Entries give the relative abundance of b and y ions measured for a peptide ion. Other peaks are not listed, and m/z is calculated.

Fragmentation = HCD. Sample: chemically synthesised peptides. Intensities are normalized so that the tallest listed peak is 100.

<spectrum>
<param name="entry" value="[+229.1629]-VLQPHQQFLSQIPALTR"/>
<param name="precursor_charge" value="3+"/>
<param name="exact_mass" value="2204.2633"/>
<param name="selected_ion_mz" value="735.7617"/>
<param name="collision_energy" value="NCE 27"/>
<peak_mz>389.251 402.750 466.779 530.809 557.341 570.381 604.343 660.885 670.425 704.401 768.430 798.483 804.493 824.972 885.515 998.599 1145.668 1273.726</peak_mz>
<intensity>11 33 89 89 67 33 100 67 22 22 33 22 33 33 44 22 22 22</intensity>
<ion>"y3" "b5 2+" "b6 2+" "b7 2+" "y5" "b3" "b8 2+" "b9 2+" "y6" "b10 2+" "b11 2+" "y7" "b5" "b12 2+" "y8" "y9" "y10" "y11"</ion>
</spectrum>

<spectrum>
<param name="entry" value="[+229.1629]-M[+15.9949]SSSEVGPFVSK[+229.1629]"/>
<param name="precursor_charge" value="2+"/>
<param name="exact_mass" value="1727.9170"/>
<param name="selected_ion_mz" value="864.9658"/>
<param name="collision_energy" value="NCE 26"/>
<peak_mz>376.276 377.206 463.308 464.238 551.270 562.376 638.302 709.445 767.344 806.497 863.519 866.413 923.434 962.587 1091.630 1167.555 1178.662 1265.694 1266.624 1352.726</peak_mz>
<intensity>35 28 65 9 11 15 8 2 34 40 100 56 27 32 11 8 13 11 23 23</intensity>
<ion>"y1" "b1" "y2" "b2" "b3" "y3" "b4" "y4" "b5" "y5" "y6" "b6" "b7" "y7" "y8" "b9" "y9" "y10" "b10" "y11"</ion>
</spectrum>

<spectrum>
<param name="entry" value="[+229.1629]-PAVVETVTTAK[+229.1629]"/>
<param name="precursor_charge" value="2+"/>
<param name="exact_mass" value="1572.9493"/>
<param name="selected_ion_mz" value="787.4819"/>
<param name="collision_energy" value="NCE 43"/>
<peak_mz>327.223 376.276 398.260 447.313 497.328 548.361 596.397 649.408 725.440 748.477 826.487 849.524 925.556 978.567 1026.603 1077.635</peak_mz>
<intensity>4 41 100 20 73 16 26 17 27 6 16 7 4 4 3 4</intensity>
<ion>"b1" "y1" "b2" "y2" "b3" "y3" "b4" "y4" "b5" "y5" "b6" "y6" "b7" "y7" "b8" "y8"</ion>
</spectrum>

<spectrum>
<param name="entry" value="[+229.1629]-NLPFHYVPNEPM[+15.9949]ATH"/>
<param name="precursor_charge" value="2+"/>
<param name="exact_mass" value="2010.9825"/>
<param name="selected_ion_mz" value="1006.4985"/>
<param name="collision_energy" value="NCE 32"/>
<peak_mz>156.077 257.124 328.162 344.213 457.297 550.808 554.350 572.250 701.418 720.877 838.477 842.921 912.388 928.964 1001.541 1011.456 1100.609 1311.705 1440.747</peak_mz>
<intensity>100 32 20 54 84 13 7 47 28 15 51 4 34 7 81 5 99 8 22</intensity>
<ion>"y1" "y2" "y3" "b1" "b2" "b7 2+" "b3" "y5" "b4" "b10 2+" "b5" "b12 2+" "y8" "b14 2+" "b6" "y9" "b7" "b9" "b10"</ion>
</spectrum>

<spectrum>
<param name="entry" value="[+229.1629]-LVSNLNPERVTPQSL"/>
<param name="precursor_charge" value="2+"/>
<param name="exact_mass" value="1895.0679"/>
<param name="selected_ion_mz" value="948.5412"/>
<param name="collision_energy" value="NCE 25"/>
<peak_mz>343.254 442.323 444.245 529.355 545.293 626.864 643.398 676.398 726.922 756.482 800.462 839.478 870.525 882.994 1026.558 1096.620 1140.601 1253.685 1351.790 1367.728 1452.837 1454.760 1553.828</peak_mz>
<intensity>66 58 100 15 23 14 20 14 62 31 28 76 56 63 45 16 29 10 7 10 42 22 19</intensity>
<ion>"b1" "b2" "y4" "b3" "y5" "b9 2+" "b4" "b10 2+" "b11 2+" "b5" "y7" "b13 2+" "b6" "b14 2+" "y9" "b8" "y10" "y11" "b10" "y12" "b11" "y13" "y14"</ion>
</spectrum>

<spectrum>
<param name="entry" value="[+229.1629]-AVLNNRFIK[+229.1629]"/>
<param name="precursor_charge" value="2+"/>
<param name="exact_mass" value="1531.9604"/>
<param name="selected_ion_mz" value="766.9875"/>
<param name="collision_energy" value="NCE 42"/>
<peak_mz>301.207 376.276 400.276 449.277 489.360 510.811 513.360 627.403 636.428 741.446 897.547 906.572 1133.699</peak_mz>
<intensity>100 77 64 14 16 5 22 15 22 10 10 6 7</intensity>
<ion>"b1" "y1" "b2" "b6 2+" "y2" "y6 2+" "b3" "b4" "y3" "b5" "b6" "y5" "y7"</ion>
</spectrum>

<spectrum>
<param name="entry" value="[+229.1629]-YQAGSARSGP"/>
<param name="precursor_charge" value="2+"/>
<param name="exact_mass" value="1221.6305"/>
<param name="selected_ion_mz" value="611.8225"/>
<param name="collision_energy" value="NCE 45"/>
<peak_mz>116.071 173.092 260.124 393.234 416.225 482.264 487.262 521.292 525.780 574.294 592.329 631.316 649.351 702.353 736.383 807.420 830.411</peak_mz>
<intensity>100 67 15 62 10 15 10 58 1 5 22 17 28 22 34 17 19</intensity>
<ion>"y1" "y2" "y3" "b1" "y4" "b7 2+" "y5" "b2" "b8 2+" "y6" "b3" "y7" "b4" "y8" "b5" "b6" "y9"</ion>
</spectrum>

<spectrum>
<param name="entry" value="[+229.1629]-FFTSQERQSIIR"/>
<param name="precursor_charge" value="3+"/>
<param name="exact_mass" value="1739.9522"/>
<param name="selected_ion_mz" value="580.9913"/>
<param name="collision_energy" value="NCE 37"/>
<peak_mz>175.119 288.203 377.239 386.743 401.287 488.319 524.307 558.810 563.298 609.333 616.378 625.355 627.327 670.843 682.868 712.387 727.385 783.927 840.445 969.488</peak_mz>
<intensity>100 16 26 21 11 21 26 5 16 5 37 32 11 63 26 26 58 42 11 16</intensity>
<ion>"y1" "y2" "b1" "y6 2+" "y3" "y4" "b2" "y9 2+" "b7 2+" "y10 2+" "y5" "b3" "b8 2+" "b9 2+" "y11 2+" "b4" "b10 2+" "b11 2+" "b5" "b6"</ion>
</spectrum>